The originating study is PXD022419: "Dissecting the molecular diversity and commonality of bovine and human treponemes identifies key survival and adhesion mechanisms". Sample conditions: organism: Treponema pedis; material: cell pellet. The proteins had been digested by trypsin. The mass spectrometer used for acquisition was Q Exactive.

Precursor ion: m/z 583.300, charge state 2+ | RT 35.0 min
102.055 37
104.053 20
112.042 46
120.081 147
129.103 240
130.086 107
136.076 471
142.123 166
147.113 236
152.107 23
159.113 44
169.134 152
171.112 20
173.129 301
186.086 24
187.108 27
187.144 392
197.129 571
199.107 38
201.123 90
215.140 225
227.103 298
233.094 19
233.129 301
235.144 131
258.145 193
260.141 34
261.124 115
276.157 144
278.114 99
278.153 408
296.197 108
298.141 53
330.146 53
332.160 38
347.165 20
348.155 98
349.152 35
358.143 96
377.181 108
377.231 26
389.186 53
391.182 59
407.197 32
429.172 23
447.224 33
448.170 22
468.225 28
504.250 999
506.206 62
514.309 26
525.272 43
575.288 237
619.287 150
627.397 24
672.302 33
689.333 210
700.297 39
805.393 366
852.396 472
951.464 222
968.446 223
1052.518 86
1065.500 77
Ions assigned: {"147.11": "y(1) +K", "278.15": "y(2) +M", "407.20": "y(3) +E", "504.25": "y(4) +P", "575.29": "y(5) +A", "689.33": "y(6) +N", "852.40": "y(7) +Y", "951.46": "y(8) +V", "1052.52": "y(9) +T", "215.14": "b(2) +IT", "129.10": "y(1)-H2O", "130.09": "y(1)-NH3", "260.14": "y(2)-H2O", "261.12": "y(2)-NH3", "389.19": "y(3)-H2O", "672.30": "y(6)-NH3", "197.13": "b(2)-H2O", "296.20": "b(3)-H2O", "187.14": "a(2)", "173.13": "internal TV-CO", "186.09": "internal NA", "199.11": "internal PE-CO", "201.12": "internal TV", "227.10": "internal PE", "278.11": "internal YN", "298.14": "internal APE", "349.15": "internal YNA", "358.14": "internal PEM", "377.18": "internal VYN", "102.06": "E immonium", "104.05": "M immonium", "136.08": "Y immonium"}
Plausible peptides: {"ITVYNAPEMK": "99%"}
Modifications: none; Calculated mass: 1164.5849 Da; Explained intensity: 70%; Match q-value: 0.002; Precursor neutral mass: 1164.585 Da; Order taken from the database: none